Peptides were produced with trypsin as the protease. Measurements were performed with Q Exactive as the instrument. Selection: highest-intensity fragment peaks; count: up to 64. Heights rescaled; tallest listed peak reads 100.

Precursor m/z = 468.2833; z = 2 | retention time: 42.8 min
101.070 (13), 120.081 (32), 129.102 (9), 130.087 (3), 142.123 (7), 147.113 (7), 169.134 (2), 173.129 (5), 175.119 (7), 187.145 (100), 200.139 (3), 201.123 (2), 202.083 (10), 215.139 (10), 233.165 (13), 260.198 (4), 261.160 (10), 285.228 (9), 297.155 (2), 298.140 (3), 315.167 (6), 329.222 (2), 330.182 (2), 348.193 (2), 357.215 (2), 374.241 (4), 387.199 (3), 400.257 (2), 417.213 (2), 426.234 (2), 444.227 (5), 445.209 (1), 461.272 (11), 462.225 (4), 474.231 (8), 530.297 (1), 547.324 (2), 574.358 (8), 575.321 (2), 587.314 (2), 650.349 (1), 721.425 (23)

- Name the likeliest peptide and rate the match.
  TIFLSNIK
ID confidence: 0.99

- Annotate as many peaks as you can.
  {"120.081": "imm F", "129.102": "y1-H2O", "130.087": "y1-NH3", "147.113": "y1", "173.129": "internal LS-CO", "187.145": "a2", "201.123": "internal LS", "202.083": "internal SN", "215.139": "b2", "233.165": "internal IF-CO", "260.198": "y2", "261.160": "internal IF", "297.155": "internal LSN-H2O", "315.167": "internal LSN", "330.182": "internal FLS-H2O", "348.193": "internal FLS", "357.215": "y3-NH3", "374.241": "y3", "461.272": "y4", "574.358": "y5", "721.425": "y6"}